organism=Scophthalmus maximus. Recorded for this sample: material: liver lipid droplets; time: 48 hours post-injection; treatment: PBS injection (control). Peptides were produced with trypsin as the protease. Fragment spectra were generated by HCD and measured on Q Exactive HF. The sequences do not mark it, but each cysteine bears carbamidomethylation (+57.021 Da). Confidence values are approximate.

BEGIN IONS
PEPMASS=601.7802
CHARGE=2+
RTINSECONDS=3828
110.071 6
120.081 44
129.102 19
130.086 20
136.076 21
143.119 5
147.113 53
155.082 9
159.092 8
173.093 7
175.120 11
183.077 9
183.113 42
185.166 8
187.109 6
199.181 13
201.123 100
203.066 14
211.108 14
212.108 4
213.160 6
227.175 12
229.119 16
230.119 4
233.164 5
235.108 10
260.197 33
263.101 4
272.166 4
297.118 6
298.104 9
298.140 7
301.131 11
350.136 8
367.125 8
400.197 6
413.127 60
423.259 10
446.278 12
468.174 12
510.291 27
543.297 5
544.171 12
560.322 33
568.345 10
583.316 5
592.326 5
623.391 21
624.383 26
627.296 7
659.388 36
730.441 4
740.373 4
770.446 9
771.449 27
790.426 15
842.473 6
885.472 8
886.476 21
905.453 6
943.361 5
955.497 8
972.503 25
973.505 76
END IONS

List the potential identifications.
[Gln->pyro-Glu]-QADDMVNWLK, 99%

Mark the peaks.
b4 at 413.127, y1 at 147.113, y5 at 659.388, y4 at 560.322, y2 at 260.197, y1-NH3 at 130.086, y1-H2O at 129.102, y6 at 790.426, b5 at 544.171, y3 at 446.278, b2 at 183.077, a2 at 155.082, b3 at 298.104, W immonium at 159.092, int VNW at 400.197, y7 at 905.453, b8 at 943.361, y4-NH3 at 543.297
Further peaks fit a co-eluting peptide: EVSDFLSYLK/2 at m/z 600.81, with b2 at 229.119, y3 at 423.259, y4 at 510.291, y6 at 770.446, y7 at 885.472, y8 at 972.503